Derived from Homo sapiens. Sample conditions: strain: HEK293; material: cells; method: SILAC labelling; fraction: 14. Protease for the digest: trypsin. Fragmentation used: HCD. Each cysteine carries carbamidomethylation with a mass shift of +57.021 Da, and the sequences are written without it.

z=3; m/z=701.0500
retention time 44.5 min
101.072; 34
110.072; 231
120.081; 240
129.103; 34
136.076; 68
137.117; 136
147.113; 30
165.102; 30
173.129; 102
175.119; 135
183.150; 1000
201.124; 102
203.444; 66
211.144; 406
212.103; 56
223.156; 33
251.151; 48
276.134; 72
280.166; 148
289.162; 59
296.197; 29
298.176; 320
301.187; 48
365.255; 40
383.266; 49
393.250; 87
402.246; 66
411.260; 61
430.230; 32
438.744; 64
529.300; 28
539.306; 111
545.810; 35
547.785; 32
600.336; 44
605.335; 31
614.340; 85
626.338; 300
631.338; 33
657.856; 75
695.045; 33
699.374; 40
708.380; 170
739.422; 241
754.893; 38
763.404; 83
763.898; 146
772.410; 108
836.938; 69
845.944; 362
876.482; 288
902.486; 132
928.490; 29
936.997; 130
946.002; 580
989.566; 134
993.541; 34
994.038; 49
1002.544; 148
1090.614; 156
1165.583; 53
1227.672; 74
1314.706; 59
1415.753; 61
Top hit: PLSLFQTSHTLHLSHLNR (0.99)
Elemental formula: C94H149N29O26
Calculated monoisotopic mass: 2100.1229 Da
Precursor error: +2.5 ppm
Matched intensity: 90%
Bond coverage: 17 of 17
Species: Homo sapiens
Order taken from the database: none
Ions assigned: y(1) at 175.119, y(2) at 289.162, y(3) at 402.246, y(4) at 539.306, y(5) at 626.338, y(6) at 739.422, y(7) at 876.482, y(7)^2 at 438.744, y(8) at 989.566, y(9) at 1090.614, y(9)^2 at 545.810, y(10) at 1227.672, y(10)^2 at 614.340, y(11) at 1314.706, y(11)^2 at 657.856, y(12) at 1415.753, y(12)^2 at 708.380, y(13)^2 at 772.410, y(14)^2 at 845.944, y(15)^2 at 902.486, y(16)^2 at 946.002, y(17)^2 at 1002.544, b(2) at 211.144, b(3) at 298.176, b(4) at 411.260, y(7)-17^2 at 430.230, y(10)-18^2 at 605.335, y(12)-18^2 at 699.374, y(13)-18^2 at 763.404, y(13)-17^2 at 763.898, y(14)-18^2 at 836.938, y(16)-18^2 at 936.997, y(17)-18^2 at 993.541, y(17)-17^2 at 994.038, b(3)-18 at 280.166, b(4)-18 at 393.250, b(10)-18^2 at 547.785, a(2) at 183.150, a(4) at 383.266, prec-18^3 at 695.045, internal LS-28 at 173.129, internal LS at 201.124, internal LH-28 at 223.156, internal LH at 251.151, internal FQ at 276.134, imm. Q at 101.072, imm. H at 110.072, imm. F at 120.081